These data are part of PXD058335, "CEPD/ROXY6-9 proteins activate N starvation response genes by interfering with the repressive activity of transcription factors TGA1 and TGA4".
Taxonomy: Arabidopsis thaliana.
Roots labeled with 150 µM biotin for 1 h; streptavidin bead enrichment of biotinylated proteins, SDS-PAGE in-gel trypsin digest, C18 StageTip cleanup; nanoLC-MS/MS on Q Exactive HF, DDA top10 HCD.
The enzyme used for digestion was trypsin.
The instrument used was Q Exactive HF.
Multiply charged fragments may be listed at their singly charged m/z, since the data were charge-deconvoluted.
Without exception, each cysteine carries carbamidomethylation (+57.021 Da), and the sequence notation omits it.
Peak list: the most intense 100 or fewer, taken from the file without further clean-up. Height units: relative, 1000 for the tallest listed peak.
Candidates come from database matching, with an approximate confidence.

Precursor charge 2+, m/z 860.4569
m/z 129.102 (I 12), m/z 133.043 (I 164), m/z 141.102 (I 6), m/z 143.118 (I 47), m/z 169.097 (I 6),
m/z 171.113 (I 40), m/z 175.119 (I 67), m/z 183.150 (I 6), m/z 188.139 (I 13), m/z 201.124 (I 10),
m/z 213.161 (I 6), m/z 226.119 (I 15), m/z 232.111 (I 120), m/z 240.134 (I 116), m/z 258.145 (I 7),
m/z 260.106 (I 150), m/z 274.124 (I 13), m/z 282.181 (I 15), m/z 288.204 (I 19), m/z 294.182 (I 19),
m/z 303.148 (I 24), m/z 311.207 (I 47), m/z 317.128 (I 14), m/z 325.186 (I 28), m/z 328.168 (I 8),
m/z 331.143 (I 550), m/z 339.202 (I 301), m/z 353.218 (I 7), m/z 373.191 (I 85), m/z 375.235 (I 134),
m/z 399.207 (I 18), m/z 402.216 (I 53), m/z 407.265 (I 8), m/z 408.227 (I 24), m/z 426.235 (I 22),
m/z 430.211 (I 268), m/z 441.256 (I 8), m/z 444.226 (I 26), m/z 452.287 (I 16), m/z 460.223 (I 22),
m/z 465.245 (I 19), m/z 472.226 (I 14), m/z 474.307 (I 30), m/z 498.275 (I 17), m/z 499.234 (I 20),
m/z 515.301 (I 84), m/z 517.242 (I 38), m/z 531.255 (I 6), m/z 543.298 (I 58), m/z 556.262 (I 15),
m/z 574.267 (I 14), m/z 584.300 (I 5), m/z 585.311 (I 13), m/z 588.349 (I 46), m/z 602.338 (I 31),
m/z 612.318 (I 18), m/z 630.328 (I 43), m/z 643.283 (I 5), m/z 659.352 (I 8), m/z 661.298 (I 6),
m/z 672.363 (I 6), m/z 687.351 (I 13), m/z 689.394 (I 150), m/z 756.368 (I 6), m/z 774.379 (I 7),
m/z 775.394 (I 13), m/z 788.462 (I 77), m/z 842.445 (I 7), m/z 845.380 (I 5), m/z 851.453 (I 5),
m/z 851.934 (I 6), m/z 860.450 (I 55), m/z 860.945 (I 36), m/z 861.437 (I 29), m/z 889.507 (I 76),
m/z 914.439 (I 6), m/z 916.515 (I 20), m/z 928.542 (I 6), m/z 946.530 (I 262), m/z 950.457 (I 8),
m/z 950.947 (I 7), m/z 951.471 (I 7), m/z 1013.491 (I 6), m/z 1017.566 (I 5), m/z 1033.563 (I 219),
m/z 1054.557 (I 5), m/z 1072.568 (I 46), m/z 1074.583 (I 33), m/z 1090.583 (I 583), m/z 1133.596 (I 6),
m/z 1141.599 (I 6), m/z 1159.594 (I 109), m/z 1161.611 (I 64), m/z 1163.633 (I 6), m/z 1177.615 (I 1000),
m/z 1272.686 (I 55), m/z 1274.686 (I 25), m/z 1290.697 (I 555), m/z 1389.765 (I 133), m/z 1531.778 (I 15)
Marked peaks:
  133.043 imm(C(cam))
  143.118 a(2)+
  171.113 b(2)+
  175.119 y(1)+
  201.124 internal LS
  213.161 internal VL
  232.111 internal CV-CO
  240.134 internal LSG-H2O
  258.145 internal LSG
  260.106 internal CV
  274.124 internal IC
  288.204 y(2)+
  303.148 a(3)+
  331.143 b(3)+
  373.191 internal ICV
  375.235 y(3)+
  402.216 a(4)+
  430.211 b(4)+
  460.223 internal CVLS
  474.307 y(4)+
  515.301 a(5)+
  543.298 b(5)+
  588.349 y(5)+
  612.318 b(6)-H2O+
  630.328 b(6)+
  659.352 a(7)+
  672.363 y(6)-NH3+
  687.351 b(7)+
  689.394 y(6)+
  756.368 b(8)-H2O+
  774.379 b(8)+
  788.462 y(7)+
  851.453 precursor-H2O++
  851.934 precursor-NH3++
  860.450 precursor++
  860.945 precursor++ iso1
  889.507 y(8)+
  914.439 b(10)-H2O+
  946.530 y(9)+
  1033.563 y(10)+
  1072.568 y(11)-H2O+
  1090.583 y(11)+
  1159.594 y(12)-H2O+
  1177.615 y(12)+
  1272.686 y(13)-H2O+
  1290.697 y(13)+
  1389.765 y(14)+
  1531.778 y(15)-H2O+
Candidate sequences:
1) GICVLSGSGTVTNVSIR [99%]
PTMs: only the fixed ones; Calculated monoisotopic mass: 1718.8985 Da; Explained intensity: 84%; Cleavages seen: 15 of 16; Stretches of unproven order: G1-I2